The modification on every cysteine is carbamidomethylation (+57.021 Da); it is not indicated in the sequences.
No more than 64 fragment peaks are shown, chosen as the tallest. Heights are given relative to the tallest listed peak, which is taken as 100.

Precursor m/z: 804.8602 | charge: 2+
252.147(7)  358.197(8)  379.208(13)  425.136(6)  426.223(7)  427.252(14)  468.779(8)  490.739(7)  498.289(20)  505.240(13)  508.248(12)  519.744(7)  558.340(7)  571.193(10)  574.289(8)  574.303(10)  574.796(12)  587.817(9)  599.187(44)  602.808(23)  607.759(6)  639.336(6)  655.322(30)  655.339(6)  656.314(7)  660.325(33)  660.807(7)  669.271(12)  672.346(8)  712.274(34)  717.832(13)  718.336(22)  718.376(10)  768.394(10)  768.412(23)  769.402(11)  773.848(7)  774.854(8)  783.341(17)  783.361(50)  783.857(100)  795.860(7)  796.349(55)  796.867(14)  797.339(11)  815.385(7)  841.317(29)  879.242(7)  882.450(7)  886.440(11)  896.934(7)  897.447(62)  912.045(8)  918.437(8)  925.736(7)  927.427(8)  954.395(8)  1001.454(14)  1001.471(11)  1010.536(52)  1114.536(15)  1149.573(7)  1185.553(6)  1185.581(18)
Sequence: [Carbamyl]-MDDGHLEIFEGFR
Assignment confidence: 90%
PTMs: carbamylation on the N-terminus | Chemical formula: C70H101N19O23S | Error: +1.2 ppm | Cleavages seen: 10 of 12 | Taxon: Candidatus Lokiarchaeum | Precursor neutral mass: 1607.706 Da
Assigned peaks: y3 (379.21), y4 (508.25), a5 (571.19), y9++ (574.30), b5 (599.19), y10++ (602.81), y5 (655.32), y11++ (660.33), b6 (712.27), y12++ (717.83), y12++ isotope (718.34), y6 (768.41), prec-H2O++ (795.86), prec-NH3++ (796.35), b7 (841.32), y7 (897.45), b8 (954.40), y8 (1010.54)

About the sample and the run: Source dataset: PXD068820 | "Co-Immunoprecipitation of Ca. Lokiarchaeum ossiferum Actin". The sample was taken from Candidatus Lokiarchaeum ossiferum. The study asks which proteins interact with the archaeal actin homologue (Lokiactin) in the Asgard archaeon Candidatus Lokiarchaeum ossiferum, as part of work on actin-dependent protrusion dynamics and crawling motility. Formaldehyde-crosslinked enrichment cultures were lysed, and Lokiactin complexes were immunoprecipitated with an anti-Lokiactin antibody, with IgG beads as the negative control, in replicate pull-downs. Sample conditions: material: formaldehyde-crosslinked cell lysate; treatment: IgG beads (control); extract: immunoprecipitation, on-bead digest. The proteins were cleaved with trypsin. Acquisition was done on timsTOF HT.